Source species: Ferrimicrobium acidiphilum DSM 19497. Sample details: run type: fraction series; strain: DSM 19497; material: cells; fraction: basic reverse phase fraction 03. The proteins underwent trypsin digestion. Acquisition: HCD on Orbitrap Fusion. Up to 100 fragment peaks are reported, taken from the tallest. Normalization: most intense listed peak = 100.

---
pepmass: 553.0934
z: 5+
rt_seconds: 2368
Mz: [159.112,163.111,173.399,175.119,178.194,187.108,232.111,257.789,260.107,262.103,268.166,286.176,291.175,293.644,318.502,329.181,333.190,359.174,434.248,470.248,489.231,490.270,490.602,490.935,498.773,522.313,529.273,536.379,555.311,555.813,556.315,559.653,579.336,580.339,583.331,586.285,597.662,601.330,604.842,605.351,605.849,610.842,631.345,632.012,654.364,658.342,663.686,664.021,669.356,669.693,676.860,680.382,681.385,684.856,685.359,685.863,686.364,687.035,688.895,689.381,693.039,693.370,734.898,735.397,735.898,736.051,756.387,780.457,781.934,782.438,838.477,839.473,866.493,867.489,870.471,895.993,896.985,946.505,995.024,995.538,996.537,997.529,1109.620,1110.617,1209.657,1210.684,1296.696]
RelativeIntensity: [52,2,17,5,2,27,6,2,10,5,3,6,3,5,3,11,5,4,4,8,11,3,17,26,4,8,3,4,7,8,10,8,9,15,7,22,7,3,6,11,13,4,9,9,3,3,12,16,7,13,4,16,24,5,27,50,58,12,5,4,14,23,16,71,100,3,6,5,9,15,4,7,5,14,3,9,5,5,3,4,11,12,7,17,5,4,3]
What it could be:
* TSKGDPVANTDLWRPLLDQALHTGR (very strong, 99%)
Formula: C120H193N37O38 | Theoretical neutral mass: 2760.4307 Da | Error: -0.0 ppm | Cleavages seen: 16 of 24 | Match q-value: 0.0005 | Precursor neutral mass: 2760.431 Da
Identified fragments:
- y(1), 175.119
- b(6)++, 293.644
- y(3), 333.190
- y(4), 470.248
- b(5), 489.231
- y(5), 583.331
- b(6), 586.285
- y(15)+++, 597.662
- y(11)++, 610.842
- y(16)+++, 631.345
- y(6), 654.364
- y(17)+++, 669.356
- y(17)+++ 13C, 669.693
- y(12)-NH3++, 680.382
- b(7), 685.359
- y(12)++, 688.895
- y(18)+++, 693.039
- y(18)+++ 13C, 693.370
- b(8), 756.387
- y(13)++, 781.934
- y(7), 782.438
- y(14)++, 838.477
- y(15)++, 895.993
- y(16)++, 946.505
- y(17)-NH3++, 995.024